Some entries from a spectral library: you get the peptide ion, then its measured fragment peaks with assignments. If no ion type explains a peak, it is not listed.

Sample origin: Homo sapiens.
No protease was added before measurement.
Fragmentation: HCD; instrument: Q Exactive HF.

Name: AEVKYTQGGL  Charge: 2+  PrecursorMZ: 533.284
74.0608|7 T immonium
84.0451|27 E-18 immonium
84.0815|59 K-17 immonium
86.0971|100 L/I immonium
87.0560|5 internal-GG-28
101.0716|15 Q immonium
102.0556|23 E immonium
115.0507|6 internal-GG
132.1023|66 y1
136.0760|24 Y immonium
173.0925|49 a2
189.1238|33 y2
201.0874|54 b2
228.1709|8 internal-VK
246.1451|9 y3
300.1562|5 b3
356.1935|4 y4-18
475.2510|4 y5
692.3615|4 b6
766.4089|7 y7
865.4803|11 y8
P(correct): 99%

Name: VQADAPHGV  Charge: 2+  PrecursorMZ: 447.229
70.0659|18 P immonium
72.0815|100 V immonium
84.0450|3 Q-17 immonium
110.0717|7 H immonium
200.1398|3 a2
207.1244|4 internal-PH-28
211.1080|16 b2-17
228.1346|25 b2
235.1193|10 internal-PH
312.1670|13 y3
388.6884|15 b8^2
391.2094|10 y4-18
409.2199|18 y4
480.2571|8 y5
595.2845|6 y6
666.3212|16 y7
777.3522|5 y8-17
P(correct): 99%

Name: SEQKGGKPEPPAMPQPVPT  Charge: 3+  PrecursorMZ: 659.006
169.1339|13 internal-PV-28
189.0870|2 a2
197.1289|2 internal-PV
198.1239|3 internal-PQ-28
199.1084|4 y2-18
217.0829|4 b2
217.1187|100 y2
226.1190|25 internal-PQ
227.1031|2 internal-PE
266.1495|2 internal-PPA
323.1723|2 internal-PQP
345.1406|3 b3
397.1920|3 internal-PPAM
422.2407|6 internal-PQPV
603.8116|3 b12^2
622.2989|2 internal-PPAMPQ
623.2886|2 internal-PEPPAM
669.3305|23 b13^2
715.3757|3 b7
717.8595|3 b14^2
773.3715|2 b15-17^2
781.8864|19 b15^2
879.9526|3 b17^2
880.4490|5 b17^2 iso1
941.4712|4 b9
1337.6545|8 b13
P(correct): 99%

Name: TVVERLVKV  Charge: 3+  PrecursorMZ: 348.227
74.0608|23 a1
84.0451|13 E-18 immonium
84.0815|13 K-17 immonium
86.0971|5 L/I immonium
118.0867|11 y1
171.1494|7 internal-VV-28
173.1288|100 y3^2
183.1132|3 b2-18
199.1444|2 internal-VV
201.1237|13 b2
228.1711|2 y2-18
229.1554|3 y2-17
246.1817|10 y2
363.2372|4 y6-18^2
372.2429|14 y6^2
385.2196|4 internal-VER
412.7718|3 y7-18^2
413.2647|4 y7-17^2
421.7769|24 y7^2
471.3117|4 y8^2
497.3571|2 internal-RLVK
498.3039|7 internal-VERL
725.4679|8 y6-18
743.4786|10 y6
P(correct): 99%